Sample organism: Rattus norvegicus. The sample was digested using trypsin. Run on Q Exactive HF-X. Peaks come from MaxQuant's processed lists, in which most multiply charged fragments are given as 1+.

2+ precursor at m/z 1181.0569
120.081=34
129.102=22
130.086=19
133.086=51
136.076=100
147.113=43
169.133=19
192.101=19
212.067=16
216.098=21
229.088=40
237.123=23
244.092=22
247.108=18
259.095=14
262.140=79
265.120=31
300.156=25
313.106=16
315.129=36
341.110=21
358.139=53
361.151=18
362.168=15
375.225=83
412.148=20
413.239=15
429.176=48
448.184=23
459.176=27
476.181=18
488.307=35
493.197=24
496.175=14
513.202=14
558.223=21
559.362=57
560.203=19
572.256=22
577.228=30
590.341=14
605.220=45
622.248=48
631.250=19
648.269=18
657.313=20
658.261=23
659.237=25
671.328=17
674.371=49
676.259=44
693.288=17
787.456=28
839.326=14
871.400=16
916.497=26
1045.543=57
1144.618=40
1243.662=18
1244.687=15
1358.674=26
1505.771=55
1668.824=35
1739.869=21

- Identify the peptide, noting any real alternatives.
  YTNNEAYFDVVEEIDAIIDK
How sure: 99%
Lower-ranked matches: nothing close

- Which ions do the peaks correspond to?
  136.08: Y immonium | 375.23: y3 | 262.14: y2 | 1045.54: y9 | 1505.77: y13 | 674.37: y6 | 622.25: b5 | 605.22: b5-NH3 | 676.26: b6-NH3 | 147.11: y1 | 1144.62: y10 | 315.13: internal NEA | 1668.82: y14 | 488.31: y4 | 120.08: F immonium | 265.12: b2 | 787.46: y7 | 916.50: y8 | 300.16: internal IDA | 493.20: b4 | 237.12: a2 | 129.10: y1-H2O | 244.09: internal NE | 216.10: internal TN | 1739.87: y15 | 130.09: y1-NH3 | 247.11: b2-H2O | 1243.66: y11 | 361.15: b3-H2O | 476.18: b4-NH3 | 693.29: b6 | 413.24: internal IDAI | 362.17: internal FDV | 839.33: b7-NH3

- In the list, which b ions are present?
  b2, b4, b5 and b6.

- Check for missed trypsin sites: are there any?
  No missed cleavages.

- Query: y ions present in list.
  y1, y2, y3, y4, y6, y7, y8, y9, y10, y11, y13, y14 and y15.